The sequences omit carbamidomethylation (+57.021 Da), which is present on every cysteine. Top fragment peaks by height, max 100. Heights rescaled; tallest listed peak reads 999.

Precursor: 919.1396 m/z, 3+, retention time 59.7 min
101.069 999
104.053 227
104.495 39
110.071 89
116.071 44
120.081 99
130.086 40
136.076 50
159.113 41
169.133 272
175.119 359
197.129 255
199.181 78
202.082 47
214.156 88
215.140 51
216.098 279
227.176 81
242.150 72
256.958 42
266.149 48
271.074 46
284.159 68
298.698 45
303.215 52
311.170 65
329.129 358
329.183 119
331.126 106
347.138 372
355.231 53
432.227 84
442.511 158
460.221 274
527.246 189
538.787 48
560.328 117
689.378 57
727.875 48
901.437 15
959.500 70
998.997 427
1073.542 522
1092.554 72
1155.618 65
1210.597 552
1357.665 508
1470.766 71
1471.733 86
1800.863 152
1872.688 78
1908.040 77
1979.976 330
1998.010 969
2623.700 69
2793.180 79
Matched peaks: 101.069 immonium Q; 1210.597 y10+; 1073.542 y9+; 1357.665 y11+; 998.997 y17++; 347.138 b3+; 175.119 y1+; 329.129 b3-H2O+; 1979.976 y17-NH3+; 216.098 internal SQ; 460.221 b4+; 169.133 internal VP-CO; 197.129 internal VP; 104.053 immonium M; 527.246 internal PVSNE; 1800.863 y15+; 329.183 internal SQL; 560.328 y4+; 331.126 internal SNE; 120.081 immonium F; 110.071 immonium H; 214.156 internal QL-CO; 432.227 a4+; 227.176 internal LI; 199.181 internal LI-CO; 242.150 internal QL; 1470.766 y12+; 959.500 y8+; 284.159 internal SVP; 311.170 internal SQL-H2O; 689.378 y5+; 355.231 internal QLI; 303.215 y2+; 266.149 internal SVP-H2O; 202.082 internal SN
Best match: MSQLISVPVSNELFHNGNVEAWKR (99%)
Molecular formula: C122H191N35O36S
Monoisotopic mass: 2754.3912 Da
Precursor error: +2.1 ppm
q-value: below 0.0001

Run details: Sample conditions: material: cell pellet. Proteolysis: trypsin. The measurements were made on Q Exactive.